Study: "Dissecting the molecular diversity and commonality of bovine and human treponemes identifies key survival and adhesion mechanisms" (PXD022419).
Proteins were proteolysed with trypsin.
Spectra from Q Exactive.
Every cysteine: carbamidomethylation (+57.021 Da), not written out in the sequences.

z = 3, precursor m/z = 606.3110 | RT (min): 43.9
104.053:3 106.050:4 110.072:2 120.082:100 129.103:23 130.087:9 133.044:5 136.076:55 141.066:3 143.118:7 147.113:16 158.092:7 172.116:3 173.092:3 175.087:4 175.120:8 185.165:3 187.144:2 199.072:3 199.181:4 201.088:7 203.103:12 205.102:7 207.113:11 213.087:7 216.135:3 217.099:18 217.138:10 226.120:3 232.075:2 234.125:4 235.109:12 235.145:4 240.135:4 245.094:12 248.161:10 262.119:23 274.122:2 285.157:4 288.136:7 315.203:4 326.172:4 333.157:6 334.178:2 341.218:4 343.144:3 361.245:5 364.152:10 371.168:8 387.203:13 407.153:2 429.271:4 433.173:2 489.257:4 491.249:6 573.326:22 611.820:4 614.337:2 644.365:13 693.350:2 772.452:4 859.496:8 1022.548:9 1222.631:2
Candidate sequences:
* FNAVYAEYSKAPDITK (confident, 99%)
Molecular formula: C84H125N19O26; Precursor mass error: +3.8 ppm; Neutral mass: 1815.911 Da
Peaks accounted for: [(147.113, "y1"), (248.161, "y2"), (361.245, "y3"), (573.326, "y5"), (644.365, "y6"), (772.452, "y7"), (859.496, "y8"), (1022.548, "y9"), (1222.631, "y11"), (611.820, "y11²⁺"), (693.350, "y12²⁺"), (262.119, "b2"), (333.157, "b3"), (129.103, "y1-H2O"), (130.087, "y1-NH3"), (245.094, "b2-NH3"), (234.125, "a2"), (173.092, "int. AE-CO"), (201.088, "int. AE"), (207.113, "int. YA-CO"), (213.087, "int. PD"), (216.135, "int. SK"), (235.109, "int. YA"), (285.157, "int. NAV"), (326.172, "int. PDI"), (334.178, "int. AVY"), (364.152, "int. YAE"), (120.082, "Imm-F"), (136.076, "Imm-Y")]